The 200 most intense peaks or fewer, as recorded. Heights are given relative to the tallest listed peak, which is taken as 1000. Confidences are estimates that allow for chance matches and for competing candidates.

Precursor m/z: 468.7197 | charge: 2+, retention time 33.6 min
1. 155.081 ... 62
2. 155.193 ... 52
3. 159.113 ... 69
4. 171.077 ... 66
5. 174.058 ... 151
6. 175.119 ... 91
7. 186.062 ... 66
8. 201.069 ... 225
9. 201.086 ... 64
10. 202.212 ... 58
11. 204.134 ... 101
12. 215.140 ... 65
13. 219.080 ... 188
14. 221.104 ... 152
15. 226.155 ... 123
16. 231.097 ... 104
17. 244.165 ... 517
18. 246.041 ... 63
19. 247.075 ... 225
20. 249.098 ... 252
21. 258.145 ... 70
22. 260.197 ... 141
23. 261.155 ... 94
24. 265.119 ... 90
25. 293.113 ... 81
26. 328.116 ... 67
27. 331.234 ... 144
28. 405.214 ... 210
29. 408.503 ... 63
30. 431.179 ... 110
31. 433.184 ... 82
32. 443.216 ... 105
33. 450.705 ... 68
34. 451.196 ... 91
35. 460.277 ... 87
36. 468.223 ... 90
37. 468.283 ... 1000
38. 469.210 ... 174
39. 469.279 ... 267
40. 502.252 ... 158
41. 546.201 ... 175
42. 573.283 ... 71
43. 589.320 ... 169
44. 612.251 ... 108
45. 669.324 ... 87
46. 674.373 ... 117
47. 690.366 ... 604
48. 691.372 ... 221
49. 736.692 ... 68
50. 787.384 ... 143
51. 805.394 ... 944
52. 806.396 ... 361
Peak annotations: y2 +LK at 260.20, y3 +A at 331.23, y4 +E at 460.28, y5 +E at 589.32, y6 +T at 690.37, y7 +D at 805.39, b2 +MD at 247.08, y7-H2O at 787.38, a2 at 219.08, TEEA internal at 431.18, EEAL internal at 443.22, y6 iso1 at 691.37, y7 iso1 at 806.40
Assignment: MDTEEALK (99%)
Modified residues: none | Share of listed intensity explained: 38% | Bond coverage: 6 of 7 | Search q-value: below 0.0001

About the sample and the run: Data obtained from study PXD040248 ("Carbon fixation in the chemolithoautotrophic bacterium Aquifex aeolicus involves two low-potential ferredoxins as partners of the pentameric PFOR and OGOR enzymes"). The biological material was derived from Aquifex aeolicus. Sample details: strain: VF5; material: cells; medium: SME mineral medium with thiosulfate under H2/CO2; time: late exponential phase; extract: total protein extract (5% SDS), S-Trap digestion. Enzyme: trypsin. Instrument: Q Exactive; fragmentation: HCD.